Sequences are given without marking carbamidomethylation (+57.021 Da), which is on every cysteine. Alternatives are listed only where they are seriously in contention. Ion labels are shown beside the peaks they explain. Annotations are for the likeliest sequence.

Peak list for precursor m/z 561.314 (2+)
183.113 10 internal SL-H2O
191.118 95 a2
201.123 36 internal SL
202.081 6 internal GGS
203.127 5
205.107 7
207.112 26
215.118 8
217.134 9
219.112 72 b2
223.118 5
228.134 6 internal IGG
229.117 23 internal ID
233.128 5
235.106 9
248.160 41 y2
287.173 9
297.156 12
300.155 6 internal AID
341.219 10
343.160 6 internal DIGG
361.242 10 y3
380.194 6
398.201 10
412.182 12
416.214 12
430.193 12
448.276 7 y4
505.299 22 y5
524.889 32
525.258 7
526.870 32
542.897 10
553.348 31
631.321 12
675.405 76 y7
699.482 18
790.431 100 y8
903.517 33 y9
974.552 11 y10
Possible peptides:
  FAIDIGGSLTK - 0.99
Mods: none
Elemental formula: C51H84N12O16
Calculated monoisotopic mass: 1120.6128 Da
Share of listed intensity explained: 65%
Bond coverage: 8 of 10
Protein match: 4'-phosphopantetheine phosphatase (PANK4, Q9NVE7)
Protein positions: 37-47
Taxon: Homo sapiens
Measured neutral mass: 1120.613 Da
Stretches of unproven order: I5-G6, T10-K11

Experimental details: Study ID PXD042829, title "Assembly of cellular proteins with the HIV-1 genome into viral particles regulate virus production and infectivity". Source organism: Homo sapiens. Sample details: strain: SupT1; material: Flag immunoprecipitate from cell lysate. The protease here was trypsin. The data come from Q Exactive. Note that fragments of known charge are reported as if singly charged.